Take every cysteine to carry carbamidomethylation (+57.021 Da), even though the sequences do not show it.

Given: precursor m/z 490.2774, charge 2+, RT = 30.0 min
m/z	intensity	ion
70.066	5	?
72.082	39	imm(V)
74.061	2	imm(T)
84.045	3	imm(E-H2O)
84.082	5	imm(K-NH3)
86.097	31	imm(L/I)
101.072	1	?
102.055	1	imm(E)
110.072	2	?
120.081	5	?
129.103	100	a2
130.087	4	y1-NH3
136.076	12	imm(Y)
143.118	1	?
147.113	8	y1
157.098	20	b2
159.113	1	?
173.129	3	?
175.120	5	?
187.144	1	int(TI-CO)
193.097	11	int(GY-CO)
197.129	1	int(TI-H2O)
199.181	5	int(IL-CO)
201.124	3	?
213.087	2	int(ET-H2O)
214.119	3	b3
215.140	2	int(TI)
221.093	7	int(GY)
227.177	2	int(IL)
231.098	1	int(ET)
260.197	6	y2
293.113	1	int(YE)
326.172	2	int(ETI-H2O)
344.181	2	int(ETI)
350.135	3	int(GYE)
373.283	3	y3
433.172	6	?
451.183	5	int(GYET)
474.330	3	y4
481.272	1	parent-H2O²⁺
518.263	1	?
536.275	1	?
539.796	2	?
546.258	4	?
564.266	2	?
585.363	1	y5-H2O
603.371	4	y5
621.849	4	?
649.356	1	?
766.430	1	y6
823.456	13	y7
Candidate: GVGYETILK, probability 0.99
Modified residues: none; Formula: C45H74N10O14; Error: +1.7 ppm; Intensity explained: 87%; Source protein: G-protein coupled receptor family C group 5 member C (Gprc5c, Q8K3J9); Observed mass: 978.540 Da; Residues the ladder does not order: G1-V2

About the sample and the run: The sample originates from Mus musculus. Sample conditions: strain: GAN-KP gastric cancer cells; material: extracellular vesicles from conditioned medium. The sample was digested using trypsin. Instrument used: Q Exactive.